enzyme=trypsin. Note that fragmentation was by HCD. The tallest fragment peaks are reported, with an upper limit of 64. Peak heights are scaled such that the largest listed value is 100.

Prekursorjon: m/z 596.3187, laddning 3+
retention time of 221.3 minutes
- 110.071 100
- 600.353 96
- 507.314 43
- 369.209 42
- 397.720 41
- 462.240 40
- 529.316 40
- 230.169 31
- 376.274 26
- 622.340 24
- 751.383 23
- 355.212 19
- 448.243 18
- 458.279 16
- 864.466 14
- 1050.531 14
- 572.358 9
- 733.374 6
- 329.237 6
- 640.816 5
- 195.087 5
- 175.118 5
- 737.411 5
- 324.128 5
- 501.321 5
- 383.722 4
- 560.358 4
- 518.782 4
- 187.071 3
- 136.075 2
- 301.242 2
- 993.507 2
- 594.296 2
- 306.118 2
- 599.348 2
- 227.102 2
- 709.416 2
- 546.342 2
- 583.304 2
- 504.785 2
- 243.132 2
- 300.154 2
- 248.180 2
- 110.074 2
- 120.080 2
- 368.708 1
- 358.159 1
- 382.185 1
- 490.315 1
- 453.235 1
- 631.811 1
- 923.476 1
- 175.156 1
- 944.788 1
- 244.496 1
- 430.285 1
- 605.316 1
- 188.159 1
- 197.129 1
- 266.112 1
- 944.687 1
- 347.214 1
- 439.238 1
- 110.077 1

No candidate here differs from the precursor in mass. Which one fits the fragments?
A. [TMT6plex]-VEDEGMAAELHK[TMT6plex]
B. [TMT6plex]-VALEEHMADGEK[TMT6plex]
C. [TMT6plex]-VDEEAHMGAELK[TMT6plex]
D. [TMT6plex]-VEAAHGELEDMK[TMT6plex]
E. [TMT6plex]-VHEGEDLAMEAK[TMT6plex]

D ([TMT6plex]-VEAAHGELEDMK[TMT6plex]). Totals of matched b and y ions: 3 for A, 2 for B, 2 for C, 20 for D and 2 for E.

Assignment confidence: 99%
Peak identities: 376.274 y1, 507.314 y2, 622.340 y3, 751.383 y4, 864.466 y5, 993.507 y6, 1050.531 y7, 594.296 y8++, 329.237 b1, 458.279 b2, 529.316 b3, 600.353 b4, 737.411 b5, 369.209 b5++, 397.720 b6++, 923.476 b7, 462.240 b7++, 518.782 b8++, 583.304 b9++, 640.816 b10++, 605.316 y3-NH3, 733.374 y4-H2O, 453.235 b7-H2O++, 631.811 b10-H2O++, 301.242 a1, 430.285 a2, 501.321 a3, 572.358 a4, 709.416 a5, 187.071 int GE, 195.087 int HG, 243.132 int EL, 300.154 int GEL, 306.118 int HGE-H2O, 324.128 int HGE, 358.159 int LED, 110.071 imm(H), 230.169 intact tag